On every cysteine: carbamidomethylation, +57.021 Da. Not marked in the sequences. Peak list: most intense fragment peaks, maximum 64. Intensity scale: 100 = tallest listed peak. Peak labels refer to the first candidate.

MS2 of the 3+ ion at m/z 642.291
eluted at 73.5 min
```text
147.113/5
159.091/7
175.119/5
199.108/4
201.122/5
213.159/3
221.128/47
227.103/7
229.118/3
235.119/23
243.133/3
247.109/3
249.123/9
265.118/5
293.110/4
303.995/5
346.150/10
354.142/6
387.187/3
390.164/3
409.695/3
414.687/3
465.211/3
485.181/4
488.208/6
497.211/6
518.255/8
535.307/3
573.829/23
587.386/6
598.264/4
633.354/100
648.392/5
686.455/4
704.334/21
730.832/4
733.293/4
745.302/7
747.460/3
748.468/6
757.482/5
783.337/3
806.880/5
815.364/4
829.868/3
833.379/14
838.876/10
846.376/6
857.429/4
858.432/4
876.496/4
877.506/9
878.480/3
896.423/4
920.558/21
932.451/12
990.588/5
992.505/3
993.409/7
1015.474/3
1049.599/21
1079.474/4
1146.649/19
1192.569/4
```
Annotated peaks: y1 (147.11) | imm(W) (159.09) | a2 (221.13) | b2 (249.12) | int. TDH (354.14) | y3-NH3 (387.19) | b7-H2O(2+) (414.69) | int. TDHM (485.18) | b8-H2O(2+) (488.21) | b8(2+) (497.21) | y4 (518.26) | y5 (704.33) | y11(2+) (730.83) | b6 (733.29) | y6-H2O (815.36) | y13-H2O(2+) (829.87) | y6 (833.38) | y13(2+) (838.88) | b7 (846.38) | y7 (932.45) | b8 (993.41) | y8 (1079.47) | y9 (1192.57)
Best match: TFTDHMLM(ox)VEWNQEK
Reliability: confident, 99%
Could also be: none close
Modifications: oxidation on M8; Elemental formula: C84H125N21O27S2; Bonds covered: 9 of 14; Source protein: Branched-chain-amino-acid aminotransferase, mitochondrial (BCAT2, Q5EA40); Species: Bos taurus; Measured neutral mass: 1923.851 Da
Looks chimeric with: HPEYAVSVLLR [z=2] - y1 (175.12) | b2 (235.12) | y5 (587.39) | b5 (598.26) | y6 (686.46) | y8 (920.56) | y9 (1049.60) | y10 (1146.65)

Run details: The sample was taken from Bos taurus. Sample conditions: material: testes parenchyma. Digestion of the proteins employed trypsin. The mass spectrometer used was Q Exactive, with HCD as the fragmentation method.